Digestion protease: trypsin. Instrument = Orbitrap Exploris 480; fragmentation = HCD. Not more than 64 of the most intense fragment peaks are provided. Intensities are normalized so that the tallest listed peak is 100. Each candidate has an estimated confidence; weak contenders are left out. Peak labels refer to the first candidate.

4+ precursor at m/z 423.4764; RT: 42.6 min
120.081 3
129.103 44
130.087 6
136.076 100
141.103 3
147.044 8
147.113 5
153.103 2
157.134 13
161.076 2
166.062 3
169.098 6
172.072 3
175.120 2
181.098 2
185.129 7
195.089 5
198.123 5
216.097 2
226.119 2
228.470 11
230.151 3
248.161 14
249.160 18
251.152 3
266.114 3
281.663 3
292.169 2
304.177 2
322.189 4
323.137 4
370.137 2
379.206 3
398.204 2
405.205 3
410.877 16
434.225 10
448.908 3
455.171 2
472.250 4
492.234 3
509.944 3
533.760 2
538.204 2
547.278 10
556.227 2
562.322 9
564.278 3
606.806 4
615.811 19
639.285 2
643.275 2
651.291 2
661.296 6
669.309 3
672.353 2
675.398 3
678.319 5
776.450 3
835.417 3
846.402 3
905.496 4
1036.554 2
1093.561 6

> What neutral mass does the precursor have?
It is 1689.876 Da, since (m/z − 1.00728) × 4 gives that value.

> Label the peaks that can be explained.
147.113: y1 +K, 248.161: y2 +T, 434.225: y4 +GE, 562.322: y5 +K, 281.663: y5^2+, 675.398: y6 +L, 776.450: y7 +T, 905.496: y8 +E, 1093.561: y10 +GM, 547.278: y10^2+, 615.811: y11^2+ +H, 410.877: y11^3+, 672.353: y12^2+ +I, 472.250: y13^3+ +A, 509.944: y14^3+ +L, 129.103: y1-18, 130.087: y1-17, 230.151: y2-18, 606.806: y11-18^2+, 249.160: a2, 157.134: LA-28 internal, 185.129: LA internal, 195.089: HG internal, 251.152: IH internal, 322.189: AIH internal, 455.171: HGME internal, 136.076: Y immonium

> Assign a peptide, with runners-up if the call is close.
YLAIHGMETLKGETK
Confidence: almost certain